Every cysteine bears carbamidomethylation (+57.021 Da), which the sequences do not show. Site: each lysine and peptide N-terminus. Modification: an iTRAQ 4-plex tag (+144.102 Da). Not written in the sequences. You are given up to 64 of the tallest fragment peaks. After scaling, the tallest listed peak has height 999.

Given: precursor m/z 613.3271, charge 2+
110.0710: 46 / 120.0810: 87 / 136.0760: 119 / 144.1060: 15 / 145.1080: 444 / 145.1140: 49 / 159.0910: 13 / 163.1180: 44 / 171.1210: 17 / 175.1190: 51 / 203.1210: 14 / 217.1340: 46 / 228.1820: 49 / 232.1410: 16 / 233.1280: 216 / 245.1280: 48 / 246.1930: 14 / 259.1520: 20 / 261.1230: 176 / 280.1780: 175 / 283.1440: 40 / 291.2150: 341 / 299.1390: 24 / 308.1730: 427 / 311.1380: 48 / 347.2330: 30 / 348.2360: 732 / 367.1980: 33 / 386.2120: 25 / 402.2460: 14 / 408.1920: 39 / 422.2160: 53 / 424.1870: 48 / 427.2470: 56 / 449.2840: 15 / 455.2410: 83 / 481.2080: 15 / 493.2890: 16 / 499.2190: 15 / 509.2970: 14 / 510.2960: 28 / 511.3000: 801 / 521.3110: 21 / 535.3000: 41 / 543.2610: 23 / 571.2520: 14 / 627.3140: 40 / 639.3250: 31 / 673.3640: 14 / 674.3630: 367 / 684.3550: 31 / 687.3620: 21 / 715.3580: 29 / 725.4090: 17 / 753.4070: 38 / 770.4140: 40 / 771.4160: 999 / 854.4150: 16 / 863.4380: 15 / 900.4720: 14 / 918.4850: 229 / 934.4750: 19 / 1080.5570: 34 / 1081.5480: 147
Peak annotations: y1 +K = 291.2150; y2 +G = 348.2360; y3 +Y = 511.3000; y4 +Y = 674.3630; y5 +P = 771.4160; y5^2+ = 386.2120; y6 +F = 918.4850; b1 +Y = 308.1730; b2 +F = 455.2410; b4 +PY = 715.3580; y3-H2O = 493.2890; a1 = 280.1780; a2 = 427.2470; a4 = 687.3620; internal FP-CO = 217.1340; internal PY-CO = 233.1280; internal FP = 245.1280; internal PY = 261.1230; internal FPY = 408.1920; internal PYY = 424.1870; internal PYYG = 481.2080; internal FPYY = 571.2520; F immonium = 120.0810; Y immonium = 136.0760; intact tag = 145.1080
Putative IDs:
#1 YFPYYGK [0.99]
PTMs: only the fixed ones | Elemental formula: C57[13C]6H84N10[15N]2O13 | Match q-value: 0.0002 | Observed mass: 1224.640 Da

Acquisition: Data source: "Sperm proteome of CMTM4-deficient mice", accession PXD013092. Sample species: Mus musculus. Sample conditions: material: sperm; itraq mix: Cmtm4 knockout and wild type. The digest was prepared with trypsin. Measured on Q Exactive.